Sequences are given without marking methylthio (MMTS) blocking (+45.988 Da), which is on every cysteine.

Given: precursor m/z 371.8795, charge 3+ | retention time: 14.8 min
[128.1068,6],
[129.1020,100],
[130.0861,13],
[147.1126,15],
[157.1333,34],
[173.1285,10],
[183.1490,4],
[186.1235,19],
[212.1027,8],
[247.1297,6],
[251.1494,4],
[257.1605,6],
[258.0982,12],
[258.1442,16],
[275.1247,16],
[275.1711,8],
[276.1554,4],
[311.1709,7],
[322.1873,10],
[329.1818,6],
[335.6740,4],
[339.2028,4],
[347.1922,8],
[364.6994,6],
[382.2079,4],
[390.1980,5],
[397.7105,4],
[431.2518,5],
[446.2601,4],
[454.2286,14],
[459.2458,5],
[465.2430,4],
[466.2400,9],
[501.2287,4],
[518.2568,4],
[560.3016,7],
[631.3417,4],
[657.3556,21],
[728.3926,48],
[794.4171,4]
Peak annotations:
147.1126  y1 +K
275.1711  y2 +Q
390.1980  y3 +D
518.2568  y4 +Q
631.3417  y5 +L
728.3926  y6 +P
364.6994  y6²⁺
258.1442  b3 +VTG
129.1020  y1-H2O
130.0861  y1-NH3
257.1605  y2-H2O
501.2287  y4-NH3
173.1285  a2
339.2028  internal PLQ
454.2286  internal PLQD
Candidate sequences:
#1 VTGKPLQDQK: 99%
Modifications: none | Chemical formula: C48H84N14O16 | Theoretical neutral mass: 1112.6190 Da | Precursor error: -2.1 ppm | Explained intensity: 54% | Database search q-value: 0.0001

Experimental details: The sample was sourced from Marchantia polymorpha. Protein digestion was performed with trypsin. Which instrument and fragmentation? Orbitrap Exploris 480 and HCD.